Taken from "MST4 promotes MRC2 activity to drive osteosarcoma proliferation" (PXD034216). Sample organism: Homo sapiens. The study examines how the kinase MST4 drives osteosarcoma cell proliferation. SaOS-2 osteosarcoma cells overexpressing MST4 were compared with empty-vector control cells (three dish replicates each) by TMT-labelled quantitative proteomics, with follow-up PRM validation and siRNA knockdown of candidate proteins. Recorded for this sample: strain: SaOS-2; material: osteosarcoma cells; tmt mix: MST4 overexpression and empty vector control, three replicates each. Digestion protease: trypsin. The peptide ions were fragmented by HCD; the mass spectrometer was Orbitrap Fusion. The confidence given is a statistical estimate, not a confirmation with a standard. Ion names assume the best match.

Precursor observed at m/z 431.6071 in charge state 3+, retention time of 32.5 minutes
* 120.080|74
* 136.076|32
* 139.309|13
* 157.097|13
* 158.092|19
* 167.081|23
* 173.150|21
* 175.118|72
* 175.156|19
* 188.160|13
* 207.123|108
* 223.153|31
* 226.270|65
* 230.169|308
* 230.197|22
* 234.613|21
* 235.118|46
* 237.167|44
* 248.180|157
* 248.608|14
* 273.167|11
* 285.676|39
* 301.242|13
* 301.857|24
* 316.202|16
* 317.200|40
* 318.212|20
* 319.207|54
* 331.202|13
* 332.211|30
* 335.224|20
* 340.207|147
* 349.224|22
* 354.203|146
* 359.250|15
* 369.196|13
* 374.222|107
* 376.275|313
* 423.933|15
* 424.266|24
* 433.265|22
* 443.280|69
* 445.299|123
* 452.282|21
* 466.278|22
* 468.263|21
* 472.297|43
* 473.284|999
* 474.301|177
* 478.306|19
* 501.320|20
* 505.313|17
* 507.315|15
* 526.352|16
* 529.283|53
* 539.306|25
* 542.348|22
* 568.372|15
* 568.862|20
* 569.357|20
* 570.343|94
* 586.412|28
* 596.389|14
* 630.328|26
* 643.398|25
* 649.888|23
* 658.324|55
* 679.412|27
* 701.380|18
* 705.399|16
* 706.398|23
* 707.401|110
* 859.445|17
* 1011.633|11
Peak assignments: y1 +K(tmt) at 376.275, y2++ +P at 237.167, y3 +I at 586.412, b1 +(tmt)-S at 317.200, b2 +G at 374.222, b4 +VP at 570.343, b5 +H at 707.401, b5++ at 354.203, y1-NH3 at 359.250, a3 at 445.299, a4 at 542.348, internal GV at 157.097, internal PH-CO at 207.123, internal PH at 235.118, whole tag at 230.169
Proposed sequence: (tmt)-SGVPHIPK(tmt) [0.99]
Modifications: a TMT 6/10/11-plex tag on the N-terminus and a TMT 6/10/11-plex tag on K8; Theoretical neutral mass: 1291.8018 Da; Precursor error: -1.8 ppm; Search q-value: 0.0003; Protein's organism: Homo sapiens; Precursor neutral mass: 1291.799 Da; Order taken from the database: V3-P4